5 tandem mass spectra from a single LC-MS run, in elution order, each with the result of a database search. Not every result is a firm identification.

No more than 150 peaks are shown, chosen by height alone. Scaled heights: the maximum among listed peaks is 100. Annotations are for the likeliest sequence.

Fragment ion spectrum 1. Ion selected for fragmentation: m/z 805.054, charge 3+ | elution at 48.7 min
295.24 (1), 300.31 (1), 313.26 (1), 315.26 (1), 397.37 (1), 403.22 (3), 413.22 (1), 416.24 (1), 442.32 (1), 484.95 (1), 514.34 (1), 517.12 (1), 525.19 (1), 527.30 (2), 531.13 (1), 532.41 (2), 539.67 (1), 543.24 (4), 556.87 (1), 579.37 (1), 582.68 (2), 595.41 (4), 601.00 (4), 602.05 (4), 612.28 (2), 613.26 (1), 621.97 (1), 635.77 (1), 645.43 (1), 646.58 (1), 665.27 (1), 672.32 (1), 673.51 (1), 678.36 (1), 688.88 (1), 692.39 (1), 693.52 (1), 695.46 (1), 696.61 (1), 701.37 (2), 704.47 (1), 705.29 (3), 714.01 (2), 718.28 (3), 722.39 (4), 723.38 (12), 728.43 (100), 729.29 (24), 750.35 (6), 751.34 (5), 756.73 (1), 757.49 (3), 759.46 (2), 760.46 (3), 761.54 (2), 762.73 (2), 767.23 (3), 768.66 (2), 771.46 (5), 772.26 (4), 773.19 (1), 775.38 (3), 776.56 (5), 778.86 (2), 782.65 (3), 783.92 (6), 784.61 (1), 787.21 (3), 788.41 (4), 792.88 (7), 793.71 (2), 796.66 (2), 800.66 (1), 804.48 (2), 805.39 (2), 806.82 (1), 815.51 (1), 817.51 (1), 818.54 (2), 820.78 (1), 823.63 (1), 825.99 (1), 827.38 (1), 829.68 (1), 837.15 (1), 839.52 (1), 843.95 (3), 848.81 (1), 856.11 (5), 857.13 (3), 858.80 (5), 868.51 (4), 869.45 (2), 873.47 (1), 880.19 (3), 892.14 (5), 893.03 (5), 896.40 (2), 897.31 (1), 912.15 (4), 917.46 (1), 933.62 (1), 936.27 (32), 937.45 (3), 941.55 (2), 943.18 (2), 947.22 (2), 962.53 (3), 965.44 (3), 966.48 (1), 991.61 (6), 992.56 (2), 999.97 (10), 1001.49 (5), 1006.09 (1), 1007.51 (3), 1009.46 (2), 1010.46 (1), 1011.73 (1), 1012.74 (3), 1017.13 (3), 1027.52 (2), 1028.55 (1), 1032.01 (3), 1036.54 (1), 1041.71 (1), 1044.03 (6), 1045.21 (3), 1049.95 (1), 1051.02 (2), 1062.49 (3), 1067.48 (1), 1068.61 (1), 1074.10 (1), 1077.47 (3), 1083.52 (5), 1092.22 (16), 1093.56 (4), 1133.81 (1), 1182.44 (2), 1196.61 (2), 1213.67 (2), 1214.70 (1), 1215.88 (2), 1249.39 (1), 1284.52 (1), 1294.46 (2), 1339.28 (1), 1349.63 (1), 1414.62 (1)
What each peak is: y(7) at 760.46 | y(9) at 1001.49 | y(11) 2+ at 601.00 | y(14) 2+ at 750.35 | y(18) 2+ at 936.27 | y(19) 2+ at 999.97 | y(21) 2+ at 1092.22 | y(21) 3+ at 728.43 | b(5) at 543.24 | b(7) at 701.37 | b(10) at 1027.52 | b(12) at 1213.67 | y(7) iso1 at 761.54 | b(10) iso1 at 1028.55 | b(12) iso1 at 1214.70
Shortlist: {"DDPSQSANVLGEAQKLN(deam)DSQAPK": 0.55, "DDPSQSANVLGEAQKLNDSQ(deam)APK": 0.40}
Measured neutral mass: 2412.140 Da

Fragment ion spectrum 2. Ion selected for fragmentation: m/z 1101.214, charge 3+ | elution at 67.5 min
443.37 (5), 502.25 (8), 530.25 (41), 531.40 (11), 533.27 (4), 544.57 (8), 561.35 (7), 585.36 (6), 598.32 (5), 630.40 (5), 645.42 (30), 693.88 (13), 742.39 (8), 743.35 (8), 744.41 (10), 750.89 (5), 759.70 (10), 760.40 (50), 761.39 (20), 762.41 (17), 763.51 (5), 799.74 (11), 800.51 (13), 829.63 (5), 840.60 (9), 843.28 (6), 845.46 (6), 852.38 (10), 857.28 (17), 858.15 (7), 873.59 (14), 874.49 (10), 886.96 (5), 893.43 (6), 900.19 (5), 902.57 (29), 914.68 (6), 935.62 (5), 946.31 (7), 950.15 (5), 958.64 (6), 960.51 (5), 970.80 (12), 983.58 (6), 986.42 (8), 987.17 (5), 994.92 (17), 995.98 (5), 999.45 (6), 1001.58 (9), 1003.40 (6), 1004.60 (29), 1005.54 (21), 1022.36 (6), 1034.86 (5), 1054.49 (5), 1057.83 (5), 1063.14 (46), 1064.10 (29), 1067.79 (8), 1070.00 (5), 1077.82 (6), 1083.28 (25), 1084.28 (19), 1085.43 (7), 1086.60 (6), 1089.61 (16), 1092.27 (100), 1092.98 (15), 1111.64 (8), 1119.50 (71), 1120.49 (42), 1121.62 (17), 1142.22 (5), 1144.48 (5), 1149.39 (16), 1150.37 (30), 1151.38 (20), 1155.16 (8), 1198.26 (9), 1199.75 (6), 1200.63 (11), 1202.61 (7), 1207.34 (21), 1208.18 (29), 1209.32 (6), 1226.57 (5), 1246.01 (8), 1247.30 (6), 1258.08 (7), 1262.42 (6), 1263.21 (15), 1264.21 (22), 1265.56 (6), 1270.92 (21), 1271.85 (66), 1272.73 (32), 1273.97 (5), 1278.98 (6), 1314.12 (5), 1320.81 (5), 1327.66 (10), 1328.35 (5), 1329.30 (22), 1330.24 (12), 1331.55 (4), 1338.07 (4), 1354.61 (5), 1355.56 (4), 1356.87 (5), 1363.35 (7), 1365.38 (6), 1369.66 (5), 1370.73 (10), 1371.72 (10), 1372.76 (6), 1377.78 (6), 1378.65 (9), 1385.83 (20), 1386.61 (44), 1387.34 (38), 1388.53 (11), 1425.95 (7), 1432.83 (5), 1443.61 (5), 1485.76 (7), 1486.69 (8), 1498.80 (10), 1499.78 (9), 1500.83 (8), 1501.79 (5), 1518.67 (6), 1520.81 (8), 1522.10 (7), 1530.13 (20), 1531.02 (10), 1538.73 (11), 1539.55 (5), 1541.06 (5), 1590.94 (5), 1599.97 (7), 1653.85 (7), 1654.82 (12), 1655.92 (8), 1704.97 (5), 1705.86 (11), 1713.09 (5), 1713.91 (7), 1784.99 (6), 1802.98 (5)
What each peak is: y(4) at 443.37 | y(5) at 530.25 | y(6) at 645.42 | y(7) at 760.40 | y(8) at 873.59 | y(9) at 1001.58 | y(11) at 1200.63 | y(13) at 1386.61 | y(13) 2+ at 693.88 | y(16) 2+ at 857.28 | y(21) 2+ at 1092.27 | y(22) 2+ at 1149.39 | y(23) 2+ at 1207.34 | y(25) 2+ at 1327.66 | y(28) 3+ at 994.92 | y(30) 3+ at 1063.14 | b(5) at 561.35 | b(9) at 1004.60 | b(10) at 1119.50 | b(14) at 1518.67 | b(16) 2+ at 852.38 | b(18) 2+ at 958.64 | b(24) 2+ at 1271.85 | b(25) 2+ at 1329.30 | b(29) 2+ at 1530.13 | b(7)-NH3 at 744.41 | b(9)-H2O at 986.42 | b(29)-H2O 2+ at 1520.81 | b(7)-H2O or y(7)-NH3 at 743.35 | y(5) iso1 at 531.40 | y(8) iso1 at 874.49 | b(9) iso1 at 1005.54 | b(10) iso1 at 1120.49
Shortlist: {"N(deam)GFIQSLKDDPSQSANVLGEAQKLN(deam)DSQAPK": 0.70, "N(deam)GFIQSLKDDPSQSANVLGEAQKLNDSQ(deam)APK": 0.20, "NGFIQ(deam)SLKDDPSQSANVLGEAQKLN(deam)DSQAPK": 0.05}
Measured neutral mass: 3300.620 Da

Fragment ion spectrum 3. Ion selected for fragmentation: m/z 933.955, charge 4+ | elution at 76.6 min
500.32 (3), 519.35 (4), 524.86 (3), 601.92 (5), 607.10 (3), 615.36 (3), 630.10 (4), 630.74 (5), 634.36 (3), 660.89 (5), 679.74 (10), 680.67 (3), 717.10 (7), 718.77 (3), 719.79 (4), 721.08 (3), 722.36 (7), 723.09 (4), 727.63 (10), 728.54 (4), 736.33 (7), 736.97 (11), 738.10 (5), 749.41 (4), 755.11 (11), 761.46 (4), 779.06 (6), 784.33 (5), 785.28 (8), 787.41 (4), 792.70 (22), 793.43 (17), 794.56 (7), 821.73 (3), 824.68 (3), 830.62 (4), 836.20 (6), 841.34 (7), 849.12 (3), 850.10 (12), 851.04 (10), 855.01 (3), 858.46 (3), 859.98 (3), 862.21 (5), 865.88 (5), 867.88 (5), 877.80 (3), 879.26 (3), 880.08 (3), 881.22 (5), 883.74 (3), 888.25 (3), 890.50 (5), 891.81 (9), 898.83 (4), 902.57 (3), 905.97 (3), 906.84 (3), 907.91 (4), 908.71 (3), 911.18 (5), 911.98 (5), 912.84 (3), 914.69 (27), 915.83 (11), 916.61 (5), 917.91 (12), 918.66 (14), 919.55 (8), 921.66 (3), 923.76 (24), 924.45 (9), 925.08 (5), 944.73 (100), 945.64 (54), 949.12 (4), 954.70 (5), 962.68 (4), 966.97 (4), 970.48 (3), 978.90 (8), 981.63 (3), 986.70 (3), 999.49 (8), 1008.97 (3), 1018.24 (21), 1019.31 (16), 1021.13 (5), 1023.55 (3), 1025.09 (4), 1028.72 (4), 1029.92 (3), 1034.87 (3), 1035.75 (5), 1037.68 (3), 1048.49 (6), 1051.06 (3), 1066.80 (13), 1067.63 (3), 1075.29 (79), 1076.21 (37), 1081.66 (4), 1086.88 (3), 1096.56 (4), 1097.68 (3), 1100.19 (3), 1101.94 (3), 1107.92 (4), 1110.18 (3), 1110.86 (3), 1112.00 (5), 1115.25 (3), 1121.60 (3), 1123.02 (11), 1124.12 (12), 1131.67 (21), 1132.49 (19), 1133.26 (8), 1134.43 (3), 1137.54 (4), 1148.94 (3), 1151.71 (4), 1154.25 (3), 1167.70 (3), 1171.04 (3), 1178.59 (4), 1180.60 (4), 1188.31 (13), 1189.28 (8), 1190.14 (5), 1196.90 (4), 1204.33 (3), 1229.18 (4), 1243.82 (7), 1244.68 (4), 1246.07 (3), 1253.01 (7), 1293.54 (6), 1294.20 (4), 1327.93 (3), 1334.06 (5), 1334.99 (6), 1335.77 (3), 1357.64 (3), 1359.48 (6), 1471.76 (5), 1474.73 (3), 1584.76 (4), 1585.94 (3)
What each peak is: y(16) 2+ at 944.73 | y(17) 2+ at 1018.24 | y(18) 2+ at 1075.29 | y(19) 2+ at 1131.67 | y(19) 3+ at 755.11 | y(20) 2+ at 1188.31 | b(11) 2+ at 679.74 | b(13) at 1584.76 | b(14) 2+ at 850.10 | b(15) 2+ at 923.76 | b(15)-H2O 2+ at 914.69 | y(19)-NH3 2+ or y(19)-H2O 2+ at 1123.02 | b(13) iso1 at 1585.94
Shortlist: {"FNKDQQSAFYEILNM(ox)PNLNEEQRN(deam)GFIQSLK": 0.55, "FNKDQQSAFYEILNM(ox)PNLNEEQRNGFIQ(deam)SLK": 0.25, "something else": 0.20}
Measured neutral mass: 3731.791 Da

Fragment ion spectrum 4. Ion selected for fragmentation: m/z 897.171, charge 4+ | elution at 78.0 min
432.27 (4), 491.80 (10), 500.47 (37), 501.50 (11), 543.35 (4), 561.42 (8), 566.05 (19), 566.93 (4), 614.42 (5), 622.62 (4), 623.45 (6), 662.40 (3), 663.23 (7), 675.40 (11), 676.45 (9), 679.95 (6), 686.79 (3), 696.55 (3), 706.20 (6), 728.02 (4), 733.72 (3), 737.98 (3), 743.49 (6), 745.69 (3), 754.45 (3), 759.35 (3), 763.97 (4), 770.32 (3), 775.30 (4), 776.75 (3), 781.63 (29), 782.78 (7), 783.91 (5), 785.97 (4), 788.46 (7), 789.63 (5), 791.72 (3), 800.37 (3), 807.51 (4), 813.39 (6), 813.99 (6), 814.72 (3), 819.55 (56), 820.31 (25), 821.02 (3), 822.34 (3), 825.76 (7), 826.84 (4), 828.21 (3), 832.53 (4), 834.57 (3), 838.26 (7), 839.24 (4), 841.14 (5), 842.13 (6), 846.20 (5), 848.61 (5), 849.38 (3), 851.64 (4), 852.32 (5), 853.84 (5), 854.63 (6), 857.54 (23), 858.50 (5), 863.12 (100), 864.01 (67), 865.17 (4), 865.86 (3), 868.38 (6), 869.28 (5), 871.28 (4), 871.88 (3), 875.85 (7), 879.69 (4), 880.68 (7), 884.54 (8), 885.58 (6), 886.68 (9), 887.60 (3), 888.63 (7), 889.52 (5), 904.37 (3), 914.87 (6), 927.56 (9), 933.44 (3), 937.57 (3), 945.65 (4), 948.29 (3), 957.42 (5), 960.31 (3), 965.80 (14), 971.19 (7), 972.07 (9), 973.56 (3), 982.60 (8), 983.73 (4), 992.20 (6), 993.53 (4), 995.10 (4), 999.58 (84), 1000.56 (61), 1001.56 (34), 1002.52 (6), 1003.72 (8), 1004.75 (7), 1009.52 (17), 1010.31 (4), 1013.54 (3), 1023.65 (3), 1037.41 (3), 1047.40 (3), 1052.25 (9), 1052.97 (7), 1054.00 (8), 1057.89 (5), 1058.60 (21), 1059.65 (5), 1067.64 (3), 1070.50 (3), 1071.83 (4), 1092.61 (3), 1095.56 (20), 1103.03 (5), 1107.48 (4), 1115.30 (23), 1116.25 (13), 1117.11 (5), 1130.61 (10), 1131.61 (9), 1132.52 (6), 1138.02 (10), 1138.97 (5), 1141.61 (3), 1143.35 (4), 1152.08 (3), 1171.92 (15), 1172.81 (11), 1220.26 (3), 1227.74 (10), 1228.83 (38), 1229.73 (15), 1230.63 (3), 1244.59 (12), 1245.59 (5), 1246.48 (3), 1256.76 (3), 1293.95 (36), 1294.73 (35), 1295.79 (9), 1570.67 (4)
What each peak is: y(3) at 432.27 | y(4) at 561.42 | y(5) at 675.40 | y(6) at 788.46 | y(8) at 999.58 | y(8) 2+ at 500.47 | y(9) at 1130.61 | y(9) 2+ at 566.05 | y(10) at 1244.59 | b(18) 2+ at 1058.60 | b(19) 2+ at 1115.30 | b(20) 2+ at 1171.92 | b(20) 3+ at 781.63 | b(21) 2+ at 1228.83 | b(21) 3+ at 819.55 | b(22) 2+ at 1293.95 | b(22) 3+ at 863.12 | b(26) 3+ at 1009.52 | b(27) 3+ at 1052.25 | b(28) 3+ at 1095.56 | b(29) 3+ at 1138.02 | y(10)-NH3 at 1227.74 | y(6) iso1 at 789.63 | y(8) iso1 at 1000.56 | y(9) iso1 at 1131.61
Shortlist: {"ADAQQN(deam)KFN(deam)KDQQSAFYEILNMPNLNEEQR": 0.15, "ADAQQN(deam)KFNKDQQ(deam)SAFYEILNMPNLNEEQR": 0.05, "ADAQQN(deam)KFNKDQ(deam)QSAFYEILNMPNLNEEQR": 0.05, "ADAQQ(deam)N(deam)KFNKDQQSAFYEILNMPNLNEEQR": 0.05, "something else": 0.70}
Measured neutral mass: 3584.655 Da

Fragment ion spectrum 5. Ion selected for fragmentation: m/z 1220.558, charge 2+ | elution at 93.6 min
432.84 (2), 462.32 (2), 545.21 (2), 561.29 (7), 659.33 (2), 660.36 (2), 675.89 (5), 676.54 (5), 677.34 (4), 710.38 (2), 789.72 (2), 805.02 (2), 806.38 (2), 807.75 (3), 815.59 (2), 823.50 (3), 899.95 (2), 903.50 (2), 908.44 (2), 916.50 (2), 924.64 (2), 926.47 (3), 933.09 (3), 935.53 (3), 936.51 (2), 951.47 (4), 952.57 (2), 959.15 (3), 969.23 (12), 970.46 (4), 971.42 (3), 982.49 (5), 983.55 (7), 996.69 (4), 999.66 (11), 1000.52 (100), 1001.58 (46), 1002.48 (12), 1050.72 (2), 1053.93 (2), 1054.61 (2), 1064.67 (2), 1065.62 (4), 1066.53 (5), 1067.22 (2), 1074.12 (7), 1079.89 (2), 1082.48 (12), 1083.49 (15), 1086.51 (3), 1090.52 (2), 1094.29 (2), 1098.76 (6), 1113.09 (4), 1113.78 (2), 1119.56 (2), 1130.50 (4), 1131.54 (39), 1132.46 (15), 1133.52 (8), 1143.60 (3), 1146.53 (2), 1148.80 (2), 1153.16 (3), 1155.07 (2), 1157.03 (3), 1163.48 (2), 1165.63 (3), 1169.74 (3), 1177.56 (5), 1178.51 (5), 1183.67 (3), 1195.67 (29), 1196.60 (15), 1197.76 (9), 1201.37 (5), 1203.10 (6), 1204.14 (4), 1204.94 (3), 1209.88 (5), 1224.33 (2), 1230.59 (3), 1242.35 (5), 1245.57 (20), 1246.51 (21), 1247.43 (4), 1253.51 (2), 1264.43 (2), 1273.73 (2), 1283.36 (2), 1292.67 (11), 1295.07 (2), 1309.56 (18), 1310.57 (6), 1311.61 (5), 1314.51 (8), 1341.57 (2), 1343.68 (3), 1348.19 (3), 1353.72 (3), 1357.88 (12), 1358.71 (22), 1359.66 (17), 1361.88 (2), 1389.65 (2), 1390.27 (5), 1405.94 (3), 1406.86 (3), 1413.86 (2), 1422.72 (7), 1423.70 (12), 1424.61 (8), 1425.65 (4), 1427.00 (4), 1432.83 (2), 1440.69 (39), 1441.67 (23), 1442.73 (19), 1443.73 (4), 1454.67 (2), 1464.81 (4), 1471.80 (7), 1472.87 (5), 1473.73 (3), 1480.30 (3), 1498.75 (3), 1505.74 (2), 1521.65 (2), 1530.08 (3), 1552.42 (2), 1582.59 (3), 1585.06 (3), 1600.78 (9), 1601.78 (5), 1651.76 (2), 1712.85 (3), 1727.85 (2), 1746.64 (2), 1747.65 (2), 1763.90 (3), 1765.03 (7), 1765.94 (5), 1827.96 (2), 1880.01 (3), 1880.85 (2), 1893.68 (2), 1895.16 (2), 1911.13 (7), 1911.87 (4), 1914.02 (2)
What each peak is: y(4) at 561.29 | y(8) at 1000.52 | y(9) at 1131.54 | y(10) at 1245.57 | y(11) at 1358.71 | y(12) at 1471.80 | y(13) at 1600.78 | y(14) at 1763.90 | b(6) at 677.34 | b(8) at 969.23 | b(9) at 1082.48 | b(10) at 1195.67 | b(11) at 1309.56 | b(12) at 1440.69 | b(14) at 1651.76 | b(16) at 1880.01 | b(8)-H2O at 951.47 | b(10)-H2O at 1177.56 | b(10)-NH3 at 1178.51 | b(11)-NH3 at 1292.67 | b(12)-H2O at 1422.72 | b(12)-NH3 at 1423.70 | b(8)-H2O iso1 at 952.57 | y(8) iso1 at 1001.58 | y(9) iso1 at 1132.46 | b(10) iso1 at 1196.60 | b(11) iso1 at 1310.57 | y(11) iso1 at 1359.66 | b(12)-NH3 iso1 at 1424.61 | b(12) iso1 at 1441.67 | y(12) iso1 at 1472.87 | y(13) iso1 at 1601.78 | b(16) iso1 at 1880.85
Shortlist: {"DQQSAFYEILNMPNLN(deam)EEQR": 0.80, "DQQSAFYEILNMPN(deam)LNEEQR": 0.15}
Measured neutral mass: 2439.101 Da

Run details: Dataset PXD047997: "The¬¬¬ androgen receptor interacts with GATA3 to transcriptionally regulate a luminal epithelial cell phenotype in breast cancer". Species of origin: Homo sapiens. Digestion enzyme: trypsin. Spectra from LTQ Orbitrap Velos, fragmentation method CID. Fragment m/z values are accurate only to about 0.5.